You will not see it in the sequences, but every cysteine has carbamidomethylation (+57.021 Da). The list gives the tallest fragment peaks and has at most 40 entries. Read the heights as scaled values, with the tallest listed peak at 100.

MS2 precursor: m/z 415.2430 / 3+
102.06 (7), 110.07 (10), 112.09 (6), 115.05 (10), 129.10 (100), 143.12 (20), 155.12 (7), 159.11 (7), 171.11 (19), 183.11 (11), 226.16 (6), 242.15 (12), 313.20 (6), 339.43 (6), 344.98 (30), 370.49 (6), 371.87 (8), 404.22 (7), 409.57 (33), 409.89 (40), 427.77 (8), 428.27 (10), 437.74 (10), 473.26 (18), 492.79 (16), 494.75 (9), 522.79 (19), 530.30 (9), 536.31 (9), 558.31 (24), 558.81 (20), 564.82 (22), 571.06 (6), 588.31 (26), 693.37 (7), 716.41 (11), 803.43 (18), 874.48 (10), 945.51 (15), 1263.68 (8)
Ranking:
#1 KAVAASKERNGL, very strong
Elemental formula: C52H94N18O17; Theoretical neutral mass: 1242.7044 Da; Backbone bonds with an ion: 7 of 11; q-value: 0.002; Source protein: Histone H1.5 (H1-5, P16401); Position in protein: 49-60; Species: Homo sapiens; Precursor neutral mass: 1242.707 Da; Cleavage: one end was not made by the enzyme
Peak identities:
102.06 → immonium E
112.09 → immonium R-NH3
171.11 → y2-H2O
183.11 → b2-NH3
242.15 → AVA internal
409.57 → p-NH3^3
437.74 → y8^2
473.26 → y9^2
522.79 → y10^2
558.31 → y11^2
588.31 → y5
716.41 → y6
803.43 → y7
874.48 → y8
945.51 → y9

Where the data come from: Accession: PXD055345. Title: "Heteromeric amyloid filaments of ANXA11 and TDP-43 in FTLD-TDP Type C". Biological source: Homo sapiens. Recorded for this sample: material: prefrontal cortex, sarkosyl-insoluble filament extract; clinical group: FTLD-TDP type C; extract: sarkosyl-insoluble, chymotrypsin digest; fraction: 5. Digest: chymotrypsin. The mass spectrometer used was Q Exactive Plus, with HCD as the fragmentation method.